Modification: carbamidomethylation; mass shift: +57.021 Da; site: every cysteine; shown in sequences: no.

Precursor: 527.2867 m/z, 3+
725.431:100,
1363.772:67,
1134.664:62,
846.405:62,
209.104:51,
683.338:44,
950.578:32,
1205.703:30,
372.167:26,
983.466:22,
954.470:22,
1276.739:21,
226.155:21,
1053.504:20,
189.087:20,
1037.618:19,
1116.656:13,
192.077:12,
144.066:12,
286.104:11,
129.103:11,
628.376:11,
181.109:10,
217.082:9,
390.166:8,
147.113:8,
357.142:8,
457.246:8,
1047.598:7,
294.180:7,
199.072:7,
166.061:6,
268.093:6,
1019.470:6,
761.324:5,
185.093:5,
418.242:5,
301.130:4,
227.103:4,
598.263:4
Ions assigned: y4 = 418.24, y6 = 628.38, y7 = 725.43, y9 = 950.58, y10 = 1037.62, y11 = 1134.66, y12 = 1205.70, y13 = 1276.74, y14 = 1363.77, b2 = 217.08, y11-H2O = 1116.66, b2-H2O = 199.07, b3-H2O = 286.10, b4-H2O = 357.14, a2 = 189.09, internal PS = 185.09, internal PK = 226.16
What it could be:
1. DTSAAPSPKPPIVGSR - high
Modifications: none
Formula: C68H114N20O23
Calculated monoisotopic mass: 1578.8366 Da
Mass error: +1.1 ppm
Intensity explained: 55%
Cleavages seen: 9 of 15
Precursor neutral mass: 1578.838 Da
Residues the ladder does not order: D1-T2, P8-K9, P11-I12, V13-R16

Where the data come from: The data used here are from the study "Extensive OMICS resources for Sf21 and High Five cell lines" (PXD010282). The study covers Spodoptera frugiperda and Trichoplusia ni. Protease for the digest: trypsin. The peak lists were processed by MaxQuant, which moves fragments of known charge to their 1+ m/z.